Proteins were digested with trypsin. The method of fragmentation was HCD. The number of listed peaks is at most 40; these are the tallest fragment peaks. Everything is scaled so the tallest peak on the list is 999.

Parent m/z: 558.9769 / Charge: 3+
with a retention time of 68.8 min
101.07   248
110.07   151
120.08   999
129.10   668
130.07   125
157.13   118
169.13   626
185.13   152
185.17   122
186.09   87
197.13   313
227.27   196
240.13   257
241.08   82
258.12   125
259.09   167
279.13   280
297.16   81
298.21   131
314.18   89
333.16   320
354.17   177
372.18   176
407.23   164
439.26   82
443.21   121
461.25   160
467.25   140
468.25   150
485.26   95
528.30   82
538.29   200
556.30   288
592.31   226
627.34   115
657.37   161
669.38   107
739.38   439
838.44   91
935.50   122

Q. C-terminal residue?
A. Tyrosine [Y].

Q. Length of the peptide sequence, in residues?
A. Residues: 15.

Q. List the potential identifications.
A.
- EELLAIAPVFGQKPY (confidence 99%)

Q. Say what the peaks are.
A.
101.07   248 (imm Q)
110.07   151 (?)
120.08   999 (imm F)
129.10   668 (?)
130.07   125 (?)
157.13   118 (internal LA-CO)
169.13   626 (internal PV-CO)
185.13   152 (internal LA)
185.17   122 (?)
186.09   87 (internal GQ)
197.13   313 (internal PV)
227.27   196 (?)
240.13   257 (?)
241.08   82 (b2-H2O)
258.12   125 (?)
259.09   167 (b2)
279.13   280 (y2)
297.16   81 (?)
298.21   131 (internal LLA)
314.18   89 (internal GQK)
333.16   320 (internal FGQ)
354.17   177 (b3-H2O)
372.18   176 (b3)
407.23   164 (y3)
439.26   82 (?)
443.21   121 (?)
461.25   160 (internal FGQK)
467.25   140 (b4-H2O)
468.25   150 (y8^2)
485.26   95 (b4)
528.30   82 (a5)
538.29   200 (b5-H2O)
556.30   288 (b5)
592.31   226 (y5)
627.34   115 (?)
657.37   161 (internal PVFGQK)
669.38   107 (b6)
739.38   439 (y6)
838.44   91 (y7)
935.50   122 (y8)

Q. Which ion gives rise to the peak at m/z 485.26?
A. m/z 485.26 is labelled b4, which refers to the first 4 residues (EELL), charge 1+.

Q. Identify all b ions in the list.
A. b2, b3, b4, b5 and b6.